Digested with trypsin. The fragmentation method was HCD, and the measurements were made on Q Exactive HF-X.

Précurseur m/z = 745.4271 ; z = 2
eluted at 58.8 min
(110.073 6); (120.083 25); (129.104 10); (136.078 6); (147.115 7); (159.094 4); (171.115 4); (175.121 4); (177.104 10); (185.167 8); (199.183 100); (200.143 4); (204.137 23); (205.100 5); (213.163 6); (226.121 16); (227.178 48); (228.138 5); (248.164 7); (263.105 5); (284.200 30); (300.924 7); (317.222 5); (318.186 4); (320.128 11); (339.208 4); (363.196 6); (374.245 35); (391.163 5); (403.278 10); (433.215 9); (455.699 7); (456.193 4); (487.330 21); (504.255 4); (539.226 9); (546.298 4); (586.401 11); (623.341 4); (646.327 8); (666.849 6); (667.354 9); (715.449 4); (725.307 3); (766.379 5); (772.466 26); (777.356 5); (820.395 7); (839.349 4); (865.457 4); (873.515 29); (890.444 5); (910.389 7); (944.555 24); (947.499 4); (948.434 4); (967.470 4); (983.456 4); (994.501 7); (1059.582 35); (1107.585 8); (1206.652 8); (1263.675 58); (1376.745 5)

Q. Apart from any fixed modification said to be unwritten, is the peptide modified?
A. No, nothing to report.

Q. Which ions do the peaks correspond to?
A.
* 147.115 = y1
* 204.137 = y2
* 317.222 = y3
* 374.245 = y4
* 487.330 = y5
* 586.401 = y6
* 715.449 = y7
* 772.466 = y8
* 873.515 = y9
* 944.555 = y10
* 1059.582 = y11
* 1206.652 = y12
* 1263.675 = y13
* 227.178 = b2
* 284.200 = b3
* 546.298 = b5
* 129.104 = y1-H2O
* 623.341 = y13-H2O^2
* 199.183 = a2
* 171.115 = internal LG
* 177.104 = internal GF-CO
* 185.167 = internal VI-CO
* 205.100 = internal GF
* 213.163 = internal VI
* 228.138 = internal GLG
* 263.105 = internal FD
* 318.186 = internal LGF
* 320.128 = internal GFD
* 433.215 = internal LGFD
* 120.083 = immonium F

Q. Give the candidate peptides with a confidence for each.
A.
- ILGFDATGEVIGLGK (prob. 99%)

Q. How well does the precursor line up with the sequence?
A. Error in ppm: +14.0 (calculated m/z 745.4167).